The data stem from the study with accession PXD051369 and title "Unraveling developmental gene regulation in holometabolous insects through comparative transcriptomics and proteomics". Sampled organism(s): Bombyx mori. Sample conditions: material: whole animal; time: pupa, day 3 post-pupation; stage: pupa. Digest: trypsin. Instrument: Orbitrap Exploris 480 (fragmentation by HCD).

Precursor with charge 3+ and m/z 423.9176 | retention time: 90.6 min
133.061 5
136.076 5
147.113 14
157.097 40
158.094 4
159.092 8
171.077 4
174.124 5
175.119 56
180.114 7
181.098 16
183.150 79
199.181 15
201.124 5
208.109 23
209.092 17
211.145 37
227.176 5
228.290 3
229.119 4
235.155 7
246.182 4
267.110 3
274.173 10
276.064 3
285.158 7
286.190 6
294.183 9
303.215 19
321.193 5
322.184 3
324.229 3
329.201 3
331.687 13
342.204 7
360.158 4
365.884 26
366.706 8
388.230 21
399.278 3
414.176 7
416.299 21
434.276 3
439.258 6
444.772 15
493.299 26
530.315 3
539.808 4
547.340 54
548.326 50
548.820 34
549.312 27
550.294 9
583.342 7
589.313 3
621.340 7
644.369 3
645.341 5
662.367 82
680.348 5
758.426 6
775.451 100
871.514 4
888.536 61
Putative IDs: {"GVQPLLDMLKR": 0.99}
Formula: C56H100N16O15S
Precursor mass error: +2.7 ppm
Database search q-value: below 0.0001
Residues the ladder does not order: G1-V2
Fragment assignments:
133.061 5 ?
136.076 5 ?
147.113 14 ?
157.097 40 b(2)
158.094 4 y(1)-17
159.092 8 ?
171.077 4 ?
174.124 5 ?
175.119 56 y(1)
180.114 7 ?
181.098 16 ?
183.150 79 int. PL-28
199.181 15 int. LL-28
201.124 5 int. LD-28
208.109 23 ?
209.092 17 ?
211.145 37 int. PL
227.176 5 int. LL
228.290 3 ?
229.119 4 int. LD
235.155 7 ?
246.182 4 ?
267.110 3 ?
274.173 10 y(4)^2+
276.064 3 ?
285.158 7 b(3)
286.190 6 y(2)-17
294.183 9 ?
303.215 19 y(2)
321.193 5 ?
322.184 3 ?
324.229 3 int. PLL
329.201 3 y(8)^3+
331.687 13 y(5)^2+
342.204 7 int. LLD
360.158 4 int. LDM
365.884 26 ?
366.706 8 ?
388.230 21 y(6)^2+
399.278 3 ?
414.176 7 ?
416.299 21 y(3)
434.276 3 ?
439.258 6 int. PLLD
444.772 15 y(7)^2+
493.299 26 y(8)^2+
530.315 3 y(4)-17
539.808 4 b(10)-17^2+
547.340 54 y(4)
548.326 50 y(9)-18^2+
548.820 34 y(9)-17^2+
549.312 27 ?
550.294 9 ?
583.342 7 ?
589.313 3 ?
621.340 7 ?
644.369 3 ?
645.341 5 y(5)-17
662.367 82 y(5)
680.348 5 ?
758.426 6 y(6)-17
775.451 100 y(6)
871.514 4 y(7)-17
888.536 61 y(7)